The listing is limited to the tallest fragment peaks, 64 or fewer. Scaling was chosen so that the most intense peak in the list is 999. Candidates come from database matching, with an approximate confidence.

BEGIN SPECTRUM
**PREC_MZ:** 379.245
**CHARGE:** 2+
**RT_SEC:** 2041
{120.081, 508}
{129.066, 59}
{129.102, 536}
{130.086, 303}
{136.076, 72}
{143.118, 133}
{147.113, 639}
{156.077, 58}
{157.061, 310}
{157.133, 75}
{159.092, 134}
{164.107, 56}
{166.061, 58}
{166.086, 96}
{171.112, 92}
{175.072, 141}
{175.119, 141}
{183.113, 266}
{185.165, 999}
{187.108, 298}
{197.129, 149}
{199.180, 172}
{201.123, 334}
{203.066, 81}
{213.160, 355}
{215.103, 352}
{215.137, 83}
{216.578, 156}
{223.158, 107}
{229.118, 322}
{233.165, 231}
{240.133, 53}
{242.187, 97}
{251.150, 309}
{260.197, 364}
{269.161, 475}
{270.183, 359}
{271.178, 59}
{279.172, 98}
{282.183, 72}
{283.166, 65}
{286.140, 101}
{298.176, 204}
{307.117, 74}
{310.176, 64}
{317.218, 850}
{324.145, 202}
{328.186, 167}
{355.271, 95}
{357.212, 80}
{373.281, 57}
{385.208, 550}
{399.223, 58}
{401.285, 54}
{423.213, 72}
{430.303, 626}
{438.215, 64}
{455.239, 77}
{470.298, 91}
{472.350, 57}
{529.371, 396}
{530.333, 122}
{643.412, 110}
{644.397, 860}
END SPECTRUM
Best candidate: IDGVLLK
Conf.: possible, 50%
Could also be: IDGVLIK, possible, 50%
Leucine and isoleucine cannot be told apart here.
Fragment matches under the best match: 129.102: y1-H2O, 130.086: y1-NH3, 147.113: y1, 201.123: a2, 229.118: b2, 242.187: y2-H2O, 260.197: y2, 270.183: internal-GVL, 286.140: b3, 355.271: y3-H2O, 357.212: a4, 373.281: y3, 385.208: b4, 472.350: y4, 529.371: y5, 644.397: y6

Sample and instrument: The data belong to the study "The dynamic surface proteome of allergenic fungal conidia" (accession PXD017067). Sample conditions: organism: Alternaria alternata; material: resting conidia. The protease here was trypsin. The instrument used was Q Exactive.